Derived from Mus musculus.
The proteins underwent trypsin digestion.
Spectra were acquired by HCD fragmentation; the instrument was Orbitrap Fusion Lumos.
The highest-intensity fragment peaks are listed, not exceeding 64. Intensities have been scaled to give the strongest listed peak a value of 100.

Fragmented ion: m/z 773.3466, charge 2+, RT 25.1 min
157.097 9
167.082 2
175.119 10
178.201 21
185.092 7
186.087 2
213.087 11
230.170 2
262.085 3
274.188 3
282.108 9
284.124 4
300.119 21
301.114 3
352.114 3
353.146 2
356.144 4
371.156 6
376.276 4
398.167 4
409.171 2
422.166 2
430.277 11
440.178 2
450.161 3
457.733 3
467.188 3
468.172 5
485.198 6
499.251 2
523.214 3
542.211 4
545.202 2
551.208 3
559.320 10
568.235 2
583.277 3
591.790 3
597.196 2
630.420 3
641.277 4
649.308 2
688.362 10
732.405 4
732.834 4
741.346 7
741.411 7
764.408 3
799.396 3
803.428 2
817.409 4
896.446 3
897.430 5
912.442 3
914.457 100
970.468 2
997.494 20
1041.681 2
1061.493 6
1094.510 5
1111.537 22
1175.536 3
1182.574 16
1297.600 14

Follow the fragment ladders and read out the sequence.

Taking the precursor at m/z 773.3466 with its charge of 2+, we get a neutral mass of 1544.679 Da.

y ions in order from the C-terminus, measured from water plus a proton (19.018):
y1 175.119: +156.101 = R
y2 274.188: +99.069 = V
y? 430.277: +156.089 = a gap consistent with R, or G + V
y? 559.320: +129.043 = E
y? 688.362: +129.042 = E
y? 817.409: +129.047 = E
y? 914.457: +97.048 = P
y? 1061.493: +147.036 = M(+15.99)
y? 1175.536: +114.043 = N
The last y ion falls 370.15 short of MH+, which corresponds to an unread stretch

Take a proton (1.007) as the start and read the b series from the N-terminus:
b2 185.092: +184.085 = a gap consistent with P + S
b3 300.119: +115.027 = D
b4 371.156: +71.037 = A
b5 485.198: +114.042 = N

That gives [184.085 Da]DANM[+15.9949]PEEE[156.089 Da]VR; these steps do not settle the rest.

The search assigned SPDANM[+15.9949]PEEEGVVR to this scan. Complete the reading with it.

184.085 Da is SP, whose residues add up to 184.085.
156.089 Da is GV, whose residues add up to 156.090.
The whole peptide comes to 1544.678 Da, against 1544.679 measured.

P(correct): 99%
Fragment annotation:
- y1, 175.119
- y2, 274.188
- y4, 430.277
- y5, 559.320
- y6, 688.362
- y7, 817.409
- y8, 914.457
- y8 2+, 457.733
- y9, 1061.493
- y10, 1175.536
- b2, 185.092
- b3, 300.119
- b4, 371.156
- b5, 485.198
- y7-H2O, 799.396
- y8-H2O, 896.446
- y8-NH3, 897.430
- y9-CH4SO, 997.494
- y10-CH4SO, 1111.537
- y11-CH4SO, 1182.574
- y12-CH4SO, 1297.600
- b2-H2O, 167.082
- b3-H2O, 282.108
- b4-H2O, 353.146
- b5-H2O, 467.188
- b5-NH3, 468.172
- b6-CH4SO, 568.235
- a2, 157.097
- prec-CH4SO 2+, 741.346
- int(AN), 186.087
- int(PD), 213.087
- int(NM[+15.9949]), 262.085
- int(PDA), 284.124
- int(DAN), 301.114
- int(PEE), 356.144
- int(PDAN), 398.167
- int(PEEEG), 542.211
- int(PDANM[+15.9949]), 545.202
- int(PEEEGV), 641.277